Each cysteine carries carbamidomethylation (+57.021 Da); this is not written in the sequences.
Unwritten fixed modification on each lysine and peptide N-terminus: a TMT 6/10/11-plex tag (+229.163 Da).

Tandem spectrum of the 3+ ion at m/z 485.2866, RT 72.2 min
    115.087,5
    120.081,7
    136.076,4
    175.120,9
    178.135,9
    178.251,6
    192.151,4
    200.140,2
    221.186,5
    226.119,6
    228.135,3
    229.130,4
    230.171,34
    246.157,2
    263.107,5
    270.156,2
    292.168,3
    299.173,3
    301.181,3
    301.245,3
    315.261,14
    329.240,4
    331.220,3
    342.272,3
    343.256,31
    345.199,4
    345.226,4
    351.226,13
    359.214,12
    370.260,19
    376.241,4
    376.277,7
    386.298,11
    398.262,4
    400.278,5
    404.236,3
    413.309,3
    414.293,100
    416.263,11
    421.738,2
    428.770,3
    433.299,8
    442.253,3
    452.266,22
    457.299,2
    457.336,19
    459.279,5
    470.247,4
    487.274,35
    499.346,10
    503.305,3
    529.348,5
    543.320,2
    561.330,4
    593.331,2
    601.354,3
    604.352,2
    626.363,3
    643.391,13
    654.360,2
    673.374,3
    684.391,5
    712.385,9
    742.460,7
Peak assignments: {"y1": 175.120, "y2-17": 229.130, "tag ion": 230.171, "y2": 246.157, "int(NLA)": 299.173, "a1": 331.220, "y3": 345.226, "b1": 359.214, "y4": 416.263, "a2": 459.279, "b2-17": 470.247, "b2": 487.274, "y5": 529.348, "y6-17": 626.363, "y6": 643.391, "a4": 684.391, "b4": 712.385, "y7": 742.460}
Suggested sequence: EQPQVNLAVAR
Assignment confidence: very high
Molecular formula: C60[13C]4H109N18[15N]O19
Bond coverage: 9 of 10
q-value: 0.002
Protein match: Leucine--tRNA ligase (leuS, B8FUR3)
Taxon: Desulfitobacterium hafniense
Neutral mass: 1452.838 Da
Residues the ladder does not order: P3-Q4

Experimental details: This sample is of Desulfitobacterium hafniense DCB-2 origin. Sample details: strain: DCB-2; material: cells; extract: OFF-Gel peptide fraction; fraction: 06. Proteins were cut into peptides with trypsin. MS2 spectra: HCD, acquired on Orbitrap Fusion Lumos.